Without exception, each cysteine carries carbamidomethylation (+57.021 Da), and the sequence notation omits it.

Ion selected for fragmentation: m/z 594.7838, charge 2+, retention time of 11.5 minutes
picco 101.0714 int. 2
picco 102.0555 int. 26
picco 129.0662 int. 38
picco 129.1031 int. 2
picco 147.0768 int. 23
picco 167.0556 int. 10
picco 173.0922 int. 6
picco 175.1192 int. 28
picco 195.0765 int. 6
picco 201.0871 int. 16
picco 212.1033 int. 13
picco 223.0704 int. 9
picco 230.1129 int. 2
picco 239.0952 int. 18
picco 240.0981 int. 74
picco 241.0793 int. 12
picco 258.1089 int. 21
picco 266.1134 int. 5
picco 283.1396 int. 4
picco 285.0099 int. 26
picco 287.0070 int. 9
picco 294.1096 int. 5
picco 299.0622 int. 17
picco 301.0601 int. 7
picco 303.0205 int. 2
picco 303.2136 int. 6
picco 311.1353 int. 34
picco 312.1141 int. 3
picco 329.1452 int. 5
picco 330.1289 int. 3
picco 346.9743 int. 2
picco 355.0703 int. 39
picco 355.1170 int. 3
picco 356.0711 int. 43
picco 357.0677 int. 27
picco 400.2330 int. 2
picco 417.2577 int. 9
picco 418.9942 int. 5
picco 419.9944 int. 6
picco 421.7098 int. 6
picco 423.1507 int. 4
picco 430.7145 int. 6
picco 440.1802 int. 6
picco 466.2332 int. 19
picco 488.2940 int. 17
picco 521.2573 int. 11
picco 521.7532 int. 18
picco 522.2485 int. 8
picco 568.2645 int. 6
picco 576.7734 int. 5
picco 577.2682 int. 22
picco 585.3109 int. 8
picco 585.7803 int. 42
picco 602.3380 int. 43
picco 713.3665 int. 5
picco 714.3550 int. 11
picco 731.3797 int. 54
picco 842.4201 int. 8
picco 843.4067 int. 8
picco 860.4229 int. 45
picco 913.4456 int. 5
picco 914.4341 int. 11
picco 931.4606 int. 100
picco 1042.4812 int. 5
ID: EQAEENANKR (very strong, 99%)
Mods: none | Calculated monoisotopic mass: 1187.5531 Da | Species: Bacillus amyloliquefaciens
Assignments:
175.1192,y1
303.2136,y2
417.2577,y3
488.2940,y4
602.3380,y5
731.3797,y6
860.4229,y7
430.7145,y7²⁺
931.4606,y8
466.2332,y8²⁺
258.1089,b2
329.1452,b3
400.2330,y3-NH3
585.3109,y5-NH3
713.3665,y6-H2O
714.3550,y6-NH3
842.4201,y7-H2O
421.7098,y7-H2O²⁺
913.4456,y8-H2O
914.4341,y8-NH3
521.2573,y9-H2O²⁺
521.7532,y9-NH3²⁺
240.0981,b2-H2O
241.0793,b2-NH3
311.1353,b3-H2O
440.1802,b4-H2O
102.0555,a1
230.1129,a2
585.7803,precursor-H2O²⁺
173.0922,int(AE-CO)
201.0871,int(AE)
330.1289,int(AEE)
101.0714,imm. Q

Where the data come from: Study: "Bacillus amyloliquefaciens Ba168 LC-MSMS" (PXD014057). Sample from Bacillus amyloliquefaciens. Enzymatic digestion was performed using trypsin. Data were collected on Q Exactive.